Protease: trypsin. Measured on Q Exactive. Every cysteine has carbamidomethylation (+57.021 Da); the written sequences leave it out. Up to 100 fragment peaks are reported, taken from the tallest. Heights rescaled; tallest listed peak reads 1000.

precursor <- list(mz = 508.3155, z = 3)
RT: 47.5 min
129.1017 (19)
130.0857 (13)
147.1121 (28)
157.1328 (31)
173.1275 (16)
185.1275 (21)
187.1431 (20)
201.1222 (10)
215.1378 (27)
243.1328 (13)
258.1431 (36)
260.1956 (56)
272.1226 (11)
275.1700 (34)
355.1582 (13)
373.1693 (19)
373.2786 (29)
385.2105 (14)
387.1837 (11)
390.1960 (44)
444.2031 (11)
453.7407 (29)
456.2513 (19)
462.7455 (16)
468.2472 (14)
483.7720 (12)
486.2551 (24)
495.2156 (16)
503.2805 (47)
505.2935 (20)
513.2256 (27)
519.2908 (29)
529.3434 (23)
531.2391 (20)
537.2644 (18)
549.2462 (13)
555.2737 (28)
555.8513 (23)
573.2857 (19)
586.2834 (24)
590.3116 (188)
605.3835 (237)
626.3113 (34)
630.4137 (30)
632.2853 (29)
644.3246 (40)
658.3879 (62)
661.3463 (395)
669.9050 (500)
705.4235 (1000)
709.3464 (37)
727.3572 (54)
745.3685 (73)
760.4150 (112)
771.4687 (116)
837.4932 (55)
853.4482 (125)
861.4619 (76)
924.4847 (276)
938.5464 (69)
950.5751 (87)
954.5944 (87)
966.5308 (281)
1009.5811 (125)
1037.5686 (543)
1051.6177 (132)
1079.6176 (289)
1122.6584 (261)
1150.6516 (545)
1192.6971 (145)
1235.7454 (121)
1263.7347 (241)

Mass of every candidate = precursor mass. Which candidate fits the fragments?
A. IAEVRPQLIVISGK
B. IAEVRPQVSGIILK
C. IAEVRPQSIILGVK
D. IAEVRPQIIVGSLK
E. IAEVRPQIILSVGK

(B)
Matched b and y ion counts: 7 for A, 15 for B, 7 for C, 9 for D and 7 for E.

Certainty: 99%
Assignments: 129.1017 [y1-H2O]; 130.0857 [y1-NH3]; 147.1121 [y1]; 157.1328 [a2]; 185.1275 [b2]; 187.1431 [y3^2]; 258.1431 [int. SGI]; 260.1956 [y2]; 373.2786 [y3]; 456.2513 [int. AEVR]; 519.2908 [b10^2]; 555.8513 [y10^2]; 605.3835 [y11^2]; 630.4137 [y6]; 669.9050 [y12^2]; 705.4235 [y13^2]; 954.5944 [y9]; 1037.5686 [b10]; 1122.6584 [a11]; 1150.6516 [b11]; 1235.7454 [a12]; 1263.7347 [b12]
Probably mixed in: ITSTTSATVASLDQK [z=3] - 215.1378 [b2]; 275.1700 [y2]; 390.1960 [y3]; 503.2805 [y4]; 590.3116 [y5]; 661.3463 [y6]; 760.4150 [y7]; 861.4619 [y8]